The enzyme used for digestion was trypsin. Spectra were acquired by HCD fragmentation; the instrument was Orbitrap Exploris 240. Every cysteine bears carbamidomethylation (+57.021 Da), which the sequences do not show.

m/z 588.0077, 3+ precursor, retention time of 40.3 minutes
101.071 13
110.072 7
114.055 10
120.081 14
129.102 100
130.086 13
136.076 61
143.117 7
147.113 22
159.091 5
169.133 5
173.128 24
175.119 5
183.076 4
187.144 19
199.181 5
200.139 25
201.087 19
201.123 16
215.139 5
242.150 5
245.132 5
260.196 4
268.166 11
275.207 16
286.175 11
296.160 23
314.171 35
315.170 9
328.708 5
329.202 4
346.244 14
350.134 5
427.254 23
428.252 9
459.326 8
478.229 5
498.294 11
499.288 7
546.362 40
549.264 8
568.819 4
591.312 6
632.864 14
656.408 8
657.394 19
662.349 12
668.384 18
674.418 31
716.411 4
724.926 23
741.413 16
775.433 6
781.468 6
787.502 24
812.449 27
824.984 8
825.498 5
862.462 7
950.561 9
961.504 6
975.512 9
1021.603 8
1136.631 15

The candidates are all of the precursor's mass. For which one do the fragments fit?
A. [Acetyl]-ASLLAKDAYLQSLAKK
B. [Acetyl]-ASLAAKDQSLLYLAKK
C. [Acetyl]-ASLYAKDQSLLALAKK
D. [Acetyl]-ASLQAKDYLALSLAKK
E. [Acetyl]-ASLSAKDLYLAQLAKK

Selected: A, [Acetyl]-ASLLAKDAYLQSLAKK. Matching the b and y ions to the spectrum gives 24 for A, 10 for B, 10 for C, 11 for D and 10 for E.

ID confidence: very strong, 99%
Marked peaks: 129.102 is y1-H2O; 136.076 is Imm-Y; 546.362 is y5; 314.171 is b3; 674.418 is y6; 812.449 is b8; 200.139 is internal AK; 173.128 is internal SL-CO; 787.502 is y7; 296.160 is b3-H2O; 427.254 is b4; 724.926 is y13(2+); 147.113 is y1; 657.394 is y6-NH3; 201.087 is b2; 668.384 is y12(2+); 741.413 is b7; 275.207 is y2; 201.123 is internal SL; 1136.631 is y10; 632.864 is y11(2+); 346.244 is y3; 130.086 is y1-NH3; 101.071 is Imm-Q; 286.175 is a3; 498.294 is b5; 114.055 is b1; 975.512 is b9; 950.561 is y8; 428.252 is internal LAKD; 459.326 is y4; 824.984 is y15(2+); 1021.603 is y9; 656.408 is y6-H2O; 781.468 is y14(2+); 242.150 is internal LQ; 350.134 is internal DAY; 328.708 is y6-H2O(2+); 478.229 is internal KDAY; 329.202 is y6-NH3(2+); 716.411 is y13-NH3(2+); 568.819 is y10(2+); 183.076 is b2-H2O